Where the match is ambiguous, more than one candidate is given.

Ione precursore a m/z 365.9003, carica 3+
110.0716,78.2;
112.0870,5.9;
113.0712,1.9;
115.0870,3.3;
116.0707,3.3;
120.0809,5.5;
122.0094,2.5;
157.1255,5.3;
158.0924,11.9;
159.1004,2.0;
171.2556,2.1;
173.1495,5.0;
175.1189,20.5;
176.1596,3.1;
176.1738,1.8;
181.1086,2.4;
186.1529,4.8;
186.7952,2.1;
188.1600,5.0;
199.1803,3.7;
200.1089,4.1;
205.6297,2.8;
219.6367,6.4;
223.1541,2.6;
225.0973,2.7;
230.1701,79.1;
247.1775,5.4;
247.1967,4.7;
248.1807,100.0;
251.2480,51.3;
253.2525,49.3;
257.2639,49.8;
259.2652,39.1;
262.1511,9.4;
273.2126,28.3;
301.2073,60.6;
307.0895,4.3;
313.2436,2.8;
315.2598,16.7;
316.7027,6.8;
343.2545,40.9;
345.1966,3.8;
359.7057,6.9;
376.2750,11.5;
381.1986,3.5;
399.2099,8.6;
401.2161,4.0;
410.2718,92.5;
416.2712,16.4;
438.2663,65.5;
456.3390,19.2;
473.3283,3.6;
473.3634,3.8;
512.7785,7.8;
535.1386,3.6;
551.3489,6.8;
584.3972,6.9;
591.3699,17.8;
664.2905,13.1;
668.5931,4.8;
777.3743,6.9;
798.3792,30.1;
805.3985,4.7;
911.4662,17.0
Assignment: [+229.1629]-ILQIHSR
Reliability: probable
Theoretical neutral mass: 1094.6763 Da; Explained intensity: 28%; Cleavages seen: 6 of 6; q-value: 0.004; From protein: TATA-binding protein (KIW84_015806, A0A9D5H0W8)
Assigned peaks:
ion	m/z
whole tag	230.1701
imm H	110.0716
b1	343.2545
y1	175.1189
b2	456.3390
a1	315.2598
y1-NH3	158.0924
y2	262.1511
y3	399.2099
b3	584.3972
imm R-NH3	112.0870
y3^2	200.1089
y3-H2O	381.1986

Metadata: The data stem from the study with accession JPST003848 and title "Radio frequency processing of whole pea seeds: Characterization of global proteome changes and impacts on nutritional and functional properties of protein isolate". Taxon: Lathyrus oleraceus subsp. oleraceus. The sample: material: seed protein isolate. Digested with trypsin. Instrument of acquisition: Q Exactive.